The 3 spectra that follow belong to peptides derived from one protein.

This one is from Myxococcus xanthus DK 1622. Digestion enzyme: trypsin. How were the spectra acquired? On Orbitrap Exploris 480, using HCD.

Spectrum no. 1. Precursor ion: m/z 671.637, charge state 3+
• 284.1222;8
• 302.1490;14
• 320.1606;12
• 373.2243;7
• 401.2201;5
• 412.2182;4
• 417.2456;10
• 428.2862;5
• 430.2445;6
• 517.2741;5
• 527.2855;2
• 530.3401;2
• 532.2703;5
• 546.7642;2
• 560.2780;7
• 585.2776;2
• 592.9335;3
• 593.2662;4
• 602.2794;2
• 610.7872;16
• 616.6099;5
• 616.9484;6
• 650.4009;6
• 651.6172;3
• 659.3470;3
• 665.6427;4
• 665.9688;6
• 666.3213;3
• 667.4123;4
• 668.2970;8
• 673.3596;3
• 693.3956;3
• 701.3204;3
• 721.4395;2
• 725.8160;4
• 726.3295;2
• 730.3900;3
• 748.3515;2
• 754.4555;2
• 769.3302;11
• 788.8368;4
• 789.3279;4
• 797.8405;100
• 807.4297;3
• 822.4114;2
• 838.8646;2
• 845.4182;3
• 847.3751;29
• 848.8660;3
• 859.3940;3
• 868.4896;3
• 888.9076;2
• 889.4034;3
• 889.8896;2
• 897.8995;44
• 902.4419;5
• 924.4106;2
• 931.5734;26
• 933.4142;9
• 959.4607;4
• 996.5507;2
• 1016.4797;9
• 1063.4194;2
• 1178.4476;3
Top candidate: FATVGSDDQGMRTDDLER - very high, 99%
Ions assigned:
y14++: 797.8405
y16++: 897.8995
y15++: 847.3751
y10++: 610.7872
b3-H2O: 302.1490
b3: 320.1606
y13++: 769.3302
y3: 417.2456
y17++: 933.4142
y11++: 668.2970
y4: 532.2703
b4-H2O: 401.2201
y12++: 725.8160
y14-H2O++: 788.8368
y14-NH3++: 789.3279
y15-NH3++: 838.8646
y10-NH3++: 602.2794
y17-H2O++: 924.4106
y6: 748.3515

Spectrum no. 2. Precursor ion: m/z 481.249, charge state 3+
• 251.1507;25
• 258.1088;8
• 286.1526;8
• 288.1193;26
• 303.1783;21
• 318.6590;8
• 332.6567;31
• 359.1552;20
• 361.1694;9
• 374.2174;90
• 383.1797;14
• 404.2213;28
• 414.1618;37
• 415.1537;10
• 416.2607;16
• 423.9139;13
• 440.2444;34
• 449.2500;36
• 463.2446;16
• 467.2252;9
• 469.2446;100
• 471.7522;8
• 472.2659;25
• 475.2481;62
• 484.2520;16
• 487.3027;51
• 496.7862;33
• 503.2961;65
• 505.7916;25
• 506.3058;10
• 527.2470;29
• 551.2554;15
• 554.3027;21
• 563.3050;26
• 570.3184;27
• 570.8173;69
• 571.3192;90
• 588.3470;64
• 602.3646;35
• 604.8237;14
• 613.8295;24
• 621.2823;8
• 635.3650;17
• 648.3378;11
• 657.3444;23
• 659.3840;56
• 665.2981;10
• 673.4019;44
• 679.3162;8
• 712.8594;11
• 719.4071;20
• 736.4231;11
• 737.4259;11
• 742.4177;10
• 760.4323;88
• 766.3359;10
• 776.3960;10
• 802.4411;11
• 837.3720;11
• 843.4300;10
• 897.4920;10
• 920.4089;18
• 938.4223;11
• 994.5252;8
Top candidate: QSTDLHTATLAQR - very high, 99%
Ions assigned:
y3: 374.2174
y5-NH3: 571.3192
y7: 760.4323
y5: 588.3470
prec-H2O+++: 475.2481
y6: 659.3840
y4: 487.3027
b4-H2O: 414.1618
y8++: 449.2500
y8-H2O++: 440.2444
y9-H2O++: 496.7862
b6-H2O++: 332.6567
b5-H2O: 527.2470
y10++: 563.3050
int LH: 251.1507
y9++: 505.7916
y11++: 613.8295
y12++: 657.3444
y2: 303.1783
y10-H2O++: 554.3027
b7-H2O++: 383.1797
y11-H2O++: 604.8237
b9-NH3: 938.4223
y12-H2O++: 648.3378
b8-NH3: 837.3720
y8: 897.4920
y7-H2O: 742.4177
b7-NH3: 766.3359
int TDLH: 467.2252
y2-NH3: 286.1526
Probably mixed in: TGEAVSGALR (2+), giving b3 288.1193, b4 359.1552, y4 416.2607, y5 503.2961, y6 602.3646, y7 673.4019, y8 802.4411

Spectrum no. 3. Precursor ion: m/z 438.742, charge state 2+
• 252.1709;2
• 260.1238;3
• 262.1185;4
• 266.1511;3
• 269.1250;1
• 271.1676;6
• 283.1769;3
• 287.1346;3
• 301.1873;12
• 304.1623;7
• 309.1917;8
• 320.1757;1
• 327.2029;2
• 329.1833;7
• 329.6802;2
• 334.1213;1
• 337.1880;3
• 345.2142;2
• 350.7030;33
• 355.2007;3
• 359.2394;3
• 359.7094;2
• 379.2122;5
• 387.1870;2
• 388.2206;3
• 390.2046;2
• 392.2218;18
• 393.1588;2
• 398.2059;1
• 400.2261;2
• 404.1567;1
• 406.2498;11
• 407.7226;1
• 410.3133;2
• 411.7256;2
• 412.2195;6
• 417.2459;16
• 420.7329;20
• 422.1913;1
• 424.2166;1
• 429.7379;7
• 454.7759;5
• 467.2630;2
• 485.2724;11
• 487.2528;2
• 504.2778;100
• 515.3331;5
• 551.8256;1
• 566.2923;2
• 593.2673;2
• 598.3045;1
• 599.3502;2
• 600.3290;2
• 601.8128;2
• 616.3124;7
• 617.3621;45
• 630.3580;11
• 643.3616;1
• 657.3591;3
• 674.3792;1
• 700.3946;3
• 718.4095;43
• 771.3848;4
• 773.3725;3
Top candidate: GTTLSLER - very high, 99%
Ions assigned:
y4: 504.2778
y5: 617.3621
y6: 718.4095
y6-H2O++: 350.7030
y3: 417.2459
y2: 304.1623
prec-H2O++: 429.7379
y6-H2O: 700.3946
b3: 260.1238
y2-NH3: 287.1346
b4-H2O: 355.2007
y5-H2O: 599.3502
y4-NH3: 487.2528
y6++: 359.7094
Probably mixed in: NFMPSPGK (2+), giving b2 262.1185, y3 301.1873, y4 388.2206, b3 393.1588, y5 485.2724, y6 616.3124

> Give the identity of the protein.
Aminotransferase, class I and II family protein (MXAN_0212, Q1DFS9).

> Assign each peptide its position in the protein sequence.
FATVGSDDQGMRTDDLER (152-169), GTTLSLER (190-197), QSTDLHTATLAQR (274-286).

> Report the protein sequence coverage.
10%, that is 39 of 406 residues.